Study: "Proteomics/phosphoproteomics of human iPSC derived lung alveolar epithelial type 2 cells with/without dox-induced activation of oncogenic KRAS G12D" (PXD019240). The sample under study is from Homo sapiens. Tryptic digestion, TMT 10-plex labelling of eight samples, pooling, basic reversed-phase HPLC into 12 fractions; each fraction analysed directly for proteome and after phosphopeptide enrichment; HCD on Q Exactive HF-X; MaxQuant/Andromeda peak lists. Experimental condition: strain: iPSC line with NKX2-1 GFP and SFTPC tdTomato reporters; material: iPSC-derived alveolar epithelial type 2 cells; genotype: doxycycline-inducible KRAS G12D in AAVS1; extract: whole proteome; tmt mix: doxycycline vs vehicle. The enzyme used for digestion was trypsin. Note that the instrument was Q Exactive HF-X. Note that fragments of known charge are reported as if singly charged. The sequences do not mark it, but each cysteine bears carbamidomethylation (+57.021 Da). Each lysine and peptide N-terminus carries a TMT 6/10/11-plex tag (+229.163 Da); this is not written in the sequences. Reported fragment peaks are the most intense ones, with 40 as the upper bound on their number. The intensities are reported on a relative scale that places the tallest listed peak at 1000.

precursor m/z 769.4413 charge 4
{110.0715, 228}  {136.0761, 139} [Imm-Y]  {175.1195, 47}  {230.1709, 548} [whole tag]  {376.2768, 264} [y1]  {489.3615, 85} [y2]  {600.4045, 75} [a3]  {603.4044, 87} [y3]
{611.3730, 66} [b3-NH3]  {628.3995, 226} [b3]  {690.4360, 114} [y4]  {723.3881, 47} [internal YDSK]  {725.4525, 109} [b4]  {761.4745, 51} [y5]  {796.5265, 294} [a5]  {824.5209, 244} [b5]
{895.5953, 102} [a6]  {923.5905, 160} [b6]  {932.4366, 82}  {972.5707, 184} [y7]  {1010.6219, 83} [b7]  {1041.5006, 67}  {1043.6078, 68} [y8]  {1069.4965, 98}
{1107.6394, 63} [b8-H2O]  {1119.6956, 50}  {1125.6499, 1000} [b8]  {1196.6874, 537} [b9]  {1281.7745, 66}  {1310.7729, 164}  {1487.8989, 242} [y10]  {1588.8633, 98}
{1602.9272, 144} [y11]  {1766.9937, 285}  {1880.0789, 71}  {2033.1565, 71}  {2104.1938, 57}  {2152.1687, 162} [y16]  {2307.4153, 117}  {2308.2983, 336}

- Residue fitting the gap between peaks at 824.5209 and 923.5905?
  Observed difference: 99.0696. Matching residue: valine (V). Residue mass: 99.0684.

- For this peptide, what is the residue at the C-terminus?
  K, that is, lysine.

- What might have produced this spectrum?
  RLEPVVSDAIYDSKAPNASNLK - 99%

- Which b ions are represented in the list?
  b3, b4, b5, b6, b7, b8 and b9.

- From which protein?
  Nuclear factor NF-kappa-B p105 subunit (NFKB1, P19838), residues 230 to 251.